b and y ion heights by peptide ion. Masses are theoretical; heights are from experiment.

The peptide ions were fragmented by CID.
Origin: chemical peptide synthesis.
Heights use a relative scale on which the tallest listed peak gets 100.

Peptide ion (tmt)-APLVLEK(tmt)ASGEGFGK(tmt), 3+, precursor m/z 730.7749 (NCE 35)
301.207 / 13 (b1)
376.276 / 3 (y1)
433.297 / 5 (y2)
455.745 / 1 (y7++)
511.344 / 3 (b3)
580.366 / 3 (y3)
605.402 / 6 (b7++)
610.413 / 6 (b4)
637.387 / 15 (y4)
640.921 / 11 (b8++)
669.893 / 23 (y9++)
684.437 / 10 (b9++)
712.948 / 8 (b10++)
723.497 / 2 (b5)
766.430 / 3 (y5)
777.469 / 21 (b11++)
790.956 / 8 (y11++)
805.980 / 3 (b12++)
823.451 / 6 (y6)
840.490 / 6 (y12++)
852.539 / 6 (b6)
879.514 / 5 (b13++)
897.032 / 2 (y13++)
908.024 / 2 (b14++)
910.483 / 10 (y7)
945.559 / 100 (y14++)
981.520 / 15 (y8)
1338.778 / 1 (y9)

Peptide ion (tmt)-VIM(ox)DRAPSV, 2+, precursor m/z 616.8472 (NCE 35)
302.171 / 25 (y3)
329.239 / 40 (b1)
373.208 / 5 (y4)
430.747 / 45 (b5++)
442.323 / 25 (b2)
452.731 / 15 (y8++)
466.265 / 20 (b6++)
529.309 / 100 (y5)
558.308 / 20 (b8++)
589.358 / 5 (b3)
644.336 / 10 (y6)
704.385 / 65 (b4)
791.372 / 10 (y7)
860.486 / 5 (b5)
904.456 / 40 (y8)

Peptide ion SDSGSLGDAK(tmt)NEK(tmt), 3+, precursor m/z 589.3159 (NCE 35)
203.066 / 2 (b2)
290.098 / 2 (b3)
347.120 / 2 (b4)
376.276 / 21 (y1)
434.152 / 5 (b5)
488.813 / 18 (y4++)
505.318 / 10 (y2)
524.332 / 23 (y5++)
547.236 / 16 (b6)
574.293 / 30 (b10++)
581.845 / 19 (y6++)
604.257 / 3 (b7)
610.356 / 100 (y7++)
619.361 / 24 (y3)
631.315 / 6 (b11++)
666.898 / 49 (y8++)
695.836 / 14 (b12++)
710.414 / 15 (y9++)
719.284 / 5 (b8)
738.925 / 25 (y10++)
782.441 / 15 (y11++)
790.321 / 3 (b9)
976.619 / 2 (y4)

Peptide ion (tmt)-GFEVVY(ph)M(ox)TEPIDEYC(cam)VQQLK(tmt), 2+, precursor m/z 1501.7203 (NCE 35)
434.260 / 3 (b2)
489.360 / 10 (y2)
563.303 / 31 (b3)
617.418 / 12 (y3)
662.371 / 28 (b4)
745.477 / 13 (y4)
761.440 / 33 (b5)
762.900 / 13 (y10++)
844.545 / 8 (y5)
926.472 / 3 (y13++)
1004.576 / 47 (y6)
1151.505 / 12 (b7)
1167.639 / 26 (y7)
1171.038 / 10 (y16++)
1220.573 / 5 (y17++)
1252.552 / 7 (b8)
1285.094 / 7 (y18++)
1296.682 / 72 (y8)
1358.628 / 3 (y19++)
1381.595 / 47 (b9)
1411.709 / 40 (y9)
1478.648 / 10 (b10)
1524.793 / 2 (y10)
1591.732 / 14 (b11)
1621.846 / 100 (y11)
1706.759 / 27 (b12)
1750.888 / 10 (y12)
1835.801 / 10 (b13)
1851.936 / 10 (y13)
1998.971 / 9 (y14)

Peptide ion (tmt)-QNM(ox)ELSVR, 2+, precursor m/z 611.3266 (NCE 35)
175.119 / 9 (y1)
274.187 / 10 (y2)
358.229 / 13 (b1)
361.219 / 8 (y3)
375.694 / 7 (y6++)
432.716 / 3 (y7++)
472.272 / 14 (b2)
474.303 / 100 (y4)
603.346 / 64 (y5)
619.307 / 33 (b3)
748.350 / 68 (b4)
750.381 / 10 (y6)
861.434 / 21 (b5)
864.424 / 13 (y7)
948.466 / 21 (b6)
1047.534 / 26 (b7)

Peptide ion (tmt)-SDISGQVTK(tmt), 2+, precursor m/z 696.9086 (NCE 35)
317.202 / 8 (b1)
376.276 / 22 (y1)
432.229 / 100 (b2)
477.323 / 38 (y2)
545.313 / 26 (b3)
576.392 / 22 (y3)
632.345 / 21 (b4)
689.367 / 18 (b5)
704.450 / 4 (y4)
761.472 / 24 (y5)
817.425 / 25 (b6)
848.504 / 46 (y6)
916.494 / 24 (b7)
961.588 / 59 (y7)
1017.541 / 13 (b8)
1076.615 / 11 (y8)

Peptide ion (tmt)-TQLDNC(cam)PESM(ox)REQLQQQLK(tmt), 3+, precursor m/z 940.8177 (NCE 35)
376.276 / 17 (y1)
687.387 / 100 (b4)
817.448 / 33 (y11++)
961.461 / 17 (b6)
1067.533 / 100 (y15++)
1187.556 / 33 (b8)